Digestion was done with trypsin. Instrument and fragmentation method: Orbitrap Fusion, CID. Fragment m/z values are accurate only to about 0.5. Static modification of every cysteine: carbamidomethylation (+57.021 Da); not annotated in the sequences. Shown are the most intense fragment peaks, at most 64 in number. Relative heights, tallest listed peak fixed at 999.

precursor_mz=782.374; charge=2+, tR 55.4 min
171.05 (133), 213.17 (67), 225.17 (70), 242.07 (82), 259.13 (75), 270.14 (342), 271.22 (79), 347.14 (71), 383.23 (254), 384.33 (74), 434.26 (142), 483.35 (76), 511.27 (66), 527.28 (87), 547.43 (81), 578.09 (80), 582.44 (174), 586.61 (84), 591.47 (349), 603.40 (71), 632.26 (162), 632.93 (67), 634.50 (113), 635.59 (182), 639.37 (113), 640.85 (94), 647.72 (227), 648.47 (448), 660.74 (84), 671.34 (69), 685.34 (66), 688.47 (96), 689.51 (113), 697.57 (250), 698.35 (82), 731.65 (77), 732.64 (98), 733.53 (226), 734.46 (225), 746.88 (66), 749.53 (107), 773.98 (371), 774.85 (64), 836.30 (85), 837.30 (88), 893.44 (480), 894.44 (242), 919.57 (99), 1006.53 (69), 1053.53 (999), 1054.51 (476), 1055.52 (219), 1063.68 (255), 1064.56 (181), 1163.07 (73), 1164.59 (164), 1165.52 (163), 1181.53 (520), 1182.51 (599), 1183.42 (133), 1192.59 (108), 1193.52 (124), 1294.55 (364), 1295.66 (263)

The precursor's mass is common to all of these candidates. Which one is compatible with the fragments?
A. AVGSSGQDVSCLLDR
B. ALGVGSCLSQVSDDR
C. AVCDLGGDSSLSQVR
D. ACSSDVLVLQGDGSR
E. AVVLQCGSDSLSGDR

AVVLQCGSDSLSGDR, choice E. In terms of matched b and y ions, the counts are 3 for A, 4 for B, 4 for C, 4 for D and 20 for E.

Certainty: 0.99
Fragment assignments: y3+ (347.14); y4+ (434.26); y5+ (547.43); y6+ (634.50); y8+ (836.30); y9+ (893.44); y10+ (1053.53); y10++ (527.28); y11+ (1181.53); y11++ (591.47); y12+ (1294.55); y12++ (647.72); y13++ (697.57); y14++ (746.88); b2+ (171.05); b3+ (270.14); b4+ (383.23); b5+ (511.27); b6+ (671.34); y11-H2O++ (582.44); y13-H2O++ (688.47); a3+ (242.07); a5+ (483.35); b4+ M+1 (384.33); y9+ M+1 (894.44); y10+ M+1 (1054.51); y12+ M+1 (1295.66)